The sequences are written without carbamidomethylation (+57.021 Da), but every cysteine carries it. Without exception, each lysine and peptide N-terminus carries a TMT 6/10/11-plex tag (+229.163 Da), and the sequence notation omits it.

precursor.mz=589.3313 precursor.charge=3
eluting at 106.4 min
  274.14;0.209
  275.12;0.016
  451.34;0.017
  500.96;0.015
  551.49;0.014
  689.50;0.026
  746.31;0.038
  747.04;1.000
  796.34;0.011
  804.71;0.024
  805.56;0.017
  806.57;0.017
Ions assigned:
274.14	y(2) +VR
689.50	b(9)++
747.04	b(10)++ +D
Candidates: {"AGKGEVTFEDVR": 0.99}
Calculated monoisotopic mass: 1764.9776 Da | Share of listed intensity explained: 88% | Bond coverage: 2 of 11 | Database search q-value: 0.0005 | Source protein: Electrogenic aspartate/glutamate antiporter SLC25A13, mitochondrial (Slc25a13, F1LZW6) | Organism: Rattus norvegicus | Stretches of unproven order: A1-E9, V11-R12

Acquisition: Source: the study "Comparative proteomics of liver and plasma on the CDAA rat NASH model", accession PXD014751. Species: Rattus norvegicus. Sample conditions: strain: Han Wistar (RjHan:WI); time: 12 weeks on diet; diet: CDAA and CSAA animals mixed in one TMT plex. For digestion, trypsin was used. Which instrument and fragmentation? Orbitrap Fusion Lumos and CID. Fragment masses are of low resolution, good to about 0.5 m/z.